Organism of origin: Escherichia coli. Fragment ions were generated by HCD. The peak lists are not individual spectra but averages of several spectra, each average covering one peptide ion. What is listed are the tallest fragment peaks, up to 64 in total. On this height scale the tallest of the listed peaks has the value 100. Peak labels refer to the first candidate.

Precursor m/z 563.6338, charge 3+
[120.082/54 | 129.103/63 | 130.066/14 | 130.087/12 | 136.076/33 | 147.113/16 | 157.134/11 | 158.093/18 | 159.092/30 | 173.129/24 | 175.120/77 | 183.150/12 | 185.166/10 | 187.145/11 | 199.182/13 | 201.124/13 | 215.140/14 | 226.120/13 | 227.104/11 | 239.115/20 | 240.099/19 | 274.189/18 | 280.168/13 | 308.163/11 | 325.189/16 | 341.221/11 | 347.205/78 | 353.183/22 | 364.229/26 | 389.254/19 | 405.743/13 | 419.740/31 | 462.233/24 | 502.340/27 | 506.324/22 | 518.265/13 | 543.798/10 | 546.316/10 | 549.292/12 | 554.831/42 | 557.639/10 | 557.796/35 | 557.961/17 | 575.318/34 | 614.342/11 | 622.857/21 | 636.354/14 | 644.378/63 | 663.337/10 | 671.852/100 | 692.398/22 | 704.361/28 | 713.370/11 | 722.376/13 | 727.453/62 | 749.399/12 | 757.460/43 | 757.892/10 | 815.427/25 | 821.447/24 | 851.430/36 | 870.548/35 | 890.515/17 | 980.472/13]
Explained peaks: 175.120: y1, 347.205: y3, 462.233: y4, 575.318: y5, 704.361: y6, 851.430: y7, 980.472: y8, 419.740: b6^2, 557.796: b8^2, 614.342: b9^2, 671.852: b10^2, 722.376: b11^2, 757.892: b12^2, 158.093: y1-NH3, 506.324: b4-NH3, 692.398: b5-NH3, 821.447: b6-NH3, 663.337: b10-NH3^2, 713.370: b11-H2O^2, 557.961: p-NH3^3, 120.082: immonium F, 159.092: immonium W
Proposed peptide: RRPLWEFEIDTAR (0.99)
Formula: C76H117N23O21; Calculated monoisotopic mass: 1687.8794 Da; Intensity explained: 44%; Cleavages seen: 8 of 12; Order not shown by the fragments: R1-W5